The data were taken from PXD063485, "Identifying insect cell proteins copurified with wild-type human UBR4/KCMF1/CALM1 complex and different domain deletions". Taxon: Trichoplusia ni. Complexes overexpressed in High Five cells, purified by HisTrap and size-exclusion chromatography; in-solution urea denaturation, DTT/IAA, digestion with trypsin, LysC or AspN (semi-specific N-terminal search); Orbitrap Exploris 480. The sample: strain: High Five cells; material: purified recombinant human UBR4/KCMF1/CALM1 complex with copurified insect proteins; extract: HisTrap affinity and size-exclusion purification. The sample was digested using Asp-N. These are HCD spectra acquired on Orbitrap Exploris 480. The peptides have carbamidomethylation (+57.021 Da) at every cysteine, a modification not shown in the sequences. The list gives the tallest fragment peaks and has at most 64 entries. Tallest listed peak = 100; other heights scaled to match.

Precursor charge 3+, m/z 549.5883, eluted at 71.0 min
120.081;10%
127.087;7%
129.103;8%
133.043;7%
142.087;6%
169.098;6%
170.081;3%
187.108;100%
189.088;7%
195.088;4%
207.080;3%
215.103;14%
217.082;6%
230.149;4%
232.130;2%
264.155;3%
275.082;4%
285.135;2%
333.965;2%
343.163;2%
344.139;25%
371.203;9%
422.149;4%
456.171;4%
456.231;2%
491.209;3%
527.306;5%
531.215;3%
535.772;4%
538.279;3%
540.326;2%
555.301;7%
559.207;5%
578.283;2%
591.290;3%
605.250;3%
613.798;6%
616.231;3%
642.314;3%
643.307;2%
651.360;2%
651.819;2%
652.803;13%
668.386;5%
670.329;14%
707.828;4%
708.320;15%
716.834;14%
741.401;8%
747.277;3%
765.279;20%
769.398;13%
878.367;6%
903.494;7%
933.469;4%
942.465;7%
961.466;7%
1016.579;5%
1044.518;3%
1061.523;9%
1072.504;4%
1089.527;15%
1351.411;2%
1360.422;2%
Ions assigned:
y2: 207.080
y3: 344.139
y4: 491.209
y5: 605.250
y6: 765.279
y7: 878.367
y11^2: 652.803
y12^2: 716.834
b2: 215.103
b3: 343.163
b6: 670.329
b7: 769.398
y12-NH3^2: 708.320
b5-H2O: 538.279
b11-H2O^2: 643.307
a2: 187.108
a7: 741.401
HG internal: 195.088
CN internal: 275.082
FH internal: 285.135
CNF internal: 422.149
QGRN internal: 456.231
CNFH internal: 559.207
Imm-F: 120.081
Imm-C(cam): 133.043
ID: DVQGRNVLCNFHGM - confident
Modified residues: only the fixed ones | Chemical formula: C68H107N23O21S2 | Cleavages seen: 9 of 13 | Species: Trichoplusia ni | Neutral mass: 1645.743 Da | Residues whose order the peaks leave open: D1-V2, G4-N6, G13-M14